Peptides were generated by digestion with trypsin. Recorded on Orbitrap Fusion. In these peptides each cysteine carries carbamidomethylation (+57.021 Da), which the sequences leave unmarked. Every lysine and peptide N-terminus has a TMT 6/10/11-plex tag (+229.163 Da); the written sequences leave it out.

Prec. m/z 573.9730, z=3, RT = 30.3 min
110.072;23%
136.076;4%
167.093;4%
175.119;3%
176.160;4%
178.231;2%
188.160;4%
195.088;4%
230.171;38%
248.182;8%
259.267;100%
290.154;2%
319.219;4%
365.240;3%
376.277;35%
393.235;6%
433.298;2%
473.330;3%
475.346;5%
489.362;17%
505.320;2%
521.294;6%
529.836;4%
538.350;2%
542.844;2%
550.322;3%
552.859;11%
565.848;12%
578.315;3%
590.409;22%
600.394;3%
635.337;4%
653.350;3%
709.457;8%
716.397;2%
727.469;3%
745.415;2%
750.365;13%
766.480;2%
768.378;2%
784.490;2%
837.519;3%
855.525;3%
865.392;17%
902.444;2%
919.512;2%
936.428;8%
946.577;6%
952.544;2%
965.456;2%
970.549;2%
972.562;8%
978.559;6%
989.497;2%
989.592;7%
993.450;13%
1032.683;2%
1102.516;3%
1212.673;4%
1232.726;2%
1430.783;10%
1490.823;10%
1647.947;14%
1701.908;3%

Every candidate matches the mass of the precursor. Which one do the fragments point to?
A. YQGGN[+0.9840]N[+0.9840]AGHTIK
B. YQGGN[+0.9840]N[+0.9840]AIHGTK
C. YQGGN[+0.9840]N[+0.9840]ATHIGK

Answer: A
The b and y ions that match come to 15 for A, 11 for B and 12 for C.

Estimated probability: 0.99
Peak annotations: Imm-H at 110.072 | Imm-Y at 136.076 | tag ion at 230.171 | a1 at 365.240 | y1 at 376.277 | b1 at 393.235 | y2 at 489.362 | b2 at 521.294 | a3 at 550.322 | b3 at 578.315 | y3 at 590.409 | b4 at 635.337 | y4-H2O at 709.457 | y4 at 727.469 | b5 at 750.365 | y5-H2O at 766.480 | y5 at 784.490 | y6-H2O at 837.519 | y6 at 855.525 | b6 at 865.392 | b7 at 936.428 | y7-H2O at 952.544 | a8 at 965.456 | y7 at 970.549 | b8 at 993.450